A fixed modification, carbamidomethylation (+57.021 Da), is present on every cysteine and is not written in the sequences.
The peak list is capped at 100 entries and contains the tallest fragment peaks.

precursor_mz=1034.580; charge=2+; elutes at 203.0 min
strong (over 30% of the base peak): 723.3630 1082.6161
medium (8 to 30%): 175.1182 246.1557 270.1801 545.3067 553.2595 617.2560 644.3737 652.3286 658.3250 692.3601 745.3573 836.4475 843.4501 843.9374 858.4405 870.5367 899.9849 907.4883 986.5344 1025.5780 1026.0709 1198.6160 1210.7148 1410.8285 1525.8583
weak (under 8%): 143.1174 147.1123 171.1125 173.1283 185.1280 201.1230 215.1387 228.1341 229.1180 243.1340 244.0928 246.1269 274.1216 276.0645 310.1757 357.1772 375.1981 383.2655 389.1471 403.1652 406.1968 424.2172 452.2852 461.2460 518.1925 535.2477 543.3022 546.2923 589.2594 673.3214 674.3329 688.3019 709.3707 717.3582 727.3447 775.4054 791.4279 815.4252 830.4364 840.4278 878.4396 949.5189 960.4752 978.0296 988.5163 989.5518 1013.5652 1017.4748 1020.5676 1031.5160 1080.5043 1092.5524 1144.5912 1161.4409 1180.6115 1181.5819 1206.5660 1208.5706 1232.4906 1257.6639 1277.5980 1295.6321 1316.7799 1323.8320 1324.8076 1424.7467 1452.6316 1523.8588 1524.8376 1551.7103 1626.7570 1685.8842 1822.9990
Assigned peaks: 175.1182 [y1] | 246.1557 [y2] | 375.1981 [y3] | 545.3067 [y5] | 644.3737 [y6] | 870.5367 [y8] | 1082.6161 [y10] | 1210.7148 [y11] | 1410.8285 [y13] | 1525.8583 [y14] | 1685.8842 [y15] | 843.4501 [y15^2] | 899.9849 [y16^2] | 949.5189 [y17^2] | 978.0296 [y18^2] | 171.1125 [b2] | 270.1801 [b3] | 383.2655 [b4] | 543.3022 [b5] | 658.3250 [b6] | 745.3573 [b7] | 858.4405 [b8] | 986.5344 [b9] | 1198.6160 [b11] | 1523.8588 [b14] | 1822.9990 [b17] | 727.3447 [b7-H2O] | 840.4278 [b8-H2O] | 1180.6115 [b11-H2O] | 1181.5819 [b11-NH3] | 143.1174 [a2] | 717.3582 [a7] | 1025.5780 [p-H2O^2] | 1026.0709 [p-NH3^2] | 173.1283 [internal SL-CO] | 201.1230 [internal SL] | 215.1387 [internal IE-CO] | 229.1180 [internal DL] | 243.1340 [internal IE] | 246.1269 [internal LC-CO] | 274.1216 [internal LC] | 276.0645 [internal CD] | 389.1471 [internal LCD]
Possible peptides:
1. LGVLCDSLKPDLIVGIEAR	99%
Molecular formula: C91H158N24O28S
Calculated mass: 2067.1398 Da
Matched intensity: 57%
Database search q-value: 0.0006

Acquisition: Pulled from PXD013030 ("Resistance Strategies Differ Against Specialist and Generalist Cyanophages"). Sample conditions: organism: Synechococcus; treatment: cyanophage infection. The proteins underwent trypsin digestion. Spectra from Q Exactive, fragmentation method HCD.